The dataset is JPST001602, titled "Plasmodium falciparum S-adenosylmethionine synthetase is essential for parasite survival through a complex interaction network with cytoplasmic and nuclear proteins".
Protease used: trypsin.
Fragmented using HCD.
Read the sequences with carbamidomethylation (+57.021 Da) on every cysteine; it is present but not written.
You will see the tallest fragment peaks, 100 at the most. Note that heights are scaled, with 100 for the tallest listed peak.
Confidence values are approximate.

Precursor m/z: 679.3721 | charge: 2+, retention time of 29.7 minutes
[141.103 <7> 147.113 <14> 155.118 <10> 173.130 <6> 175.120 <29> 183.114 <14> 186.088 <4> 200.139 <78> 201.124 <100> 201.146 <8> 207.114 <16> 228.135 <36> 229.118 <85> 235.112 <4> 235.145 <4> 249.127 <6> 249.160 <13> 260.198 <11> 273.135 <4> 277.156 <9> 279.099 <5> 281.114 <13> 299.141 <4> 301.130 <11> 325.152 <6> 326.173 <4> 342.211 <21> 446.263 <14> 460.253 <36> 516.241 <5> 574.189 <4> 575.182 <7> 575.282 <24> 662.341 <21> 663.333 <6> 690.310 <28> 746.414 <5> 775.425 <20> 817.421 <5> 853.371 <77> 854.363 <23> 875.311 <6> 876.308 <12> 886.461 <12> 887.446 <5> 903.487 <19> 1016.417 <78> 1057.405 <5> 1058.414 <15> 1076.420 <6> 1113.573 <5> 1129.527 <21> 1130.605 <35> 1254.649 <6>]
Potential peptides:
- NINLQITDGEIK: 99%
Modifications: none; Theoretical neutral mass: 1356.7249 Da; Intensity explained: 27%; Neutral mass: 1356.730 Da; Order taken from the database: N1-I2, N3-L4, T7-D8, G9-E10
Identified fragments: y1 (147.113), a2 (200.139), b2 (228.135), y2 (260.198), b3-NH3 (325.152), y4 (446.263), y6 (662.341), y7 (775.425), y8-NH3 (886.461), y8 (903.487), y10-NH3 (1113.573), y10 (1130.605)